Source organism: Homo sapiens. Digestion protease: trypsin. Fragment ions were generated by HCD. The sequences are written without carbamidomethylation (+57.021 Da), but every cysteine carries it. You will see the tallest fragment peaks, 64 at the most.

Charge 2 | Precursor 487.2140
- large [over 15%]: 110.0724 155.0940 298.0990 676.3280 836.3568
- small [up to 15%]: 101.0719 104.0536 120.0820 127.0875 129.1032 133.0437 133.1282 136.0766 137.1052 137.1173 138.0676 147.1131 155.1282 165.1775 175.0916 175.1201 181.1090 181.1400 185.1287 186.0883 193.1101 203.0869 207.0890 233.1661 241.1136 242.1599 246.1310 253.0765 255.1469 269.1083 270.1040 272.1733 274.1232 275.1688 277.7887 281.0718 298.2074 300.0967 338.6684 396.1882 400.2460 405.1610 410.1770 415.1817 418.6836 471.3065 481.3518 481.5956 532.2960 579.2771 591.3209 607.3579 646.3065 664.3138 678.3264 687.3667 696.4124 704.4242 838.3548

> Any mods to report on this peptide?
No, there is none to report.

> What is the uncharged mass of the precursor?
With 1.00728 as the proton mass, (m/z − 1.00728) × 2 = 972.413 Da.

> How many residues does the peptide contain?
Number of residues: 7.

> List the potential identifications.
HCPFCPR
Est. probability: 98%

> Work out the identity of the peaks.
mz,ion
110.0724,Imm-H
120.0820,Imm-F
133.0437,Imm-C(cam)
175.1201,y1
255.1469,y2-NH3
270.1040,a2
272.1733,y2
298.0990,b2
338.6684,y5++
405.1610,internal-CPF
415.1817,y3-NH3
418.6836,y6++
579.2771,y4
676.3280,y5
836.3568,y6

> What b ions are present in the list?
b2.

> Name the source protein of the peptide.
Zinc finger transcription factor Trps1 (TRPS1, Q9UHF7), residues 563 to 569.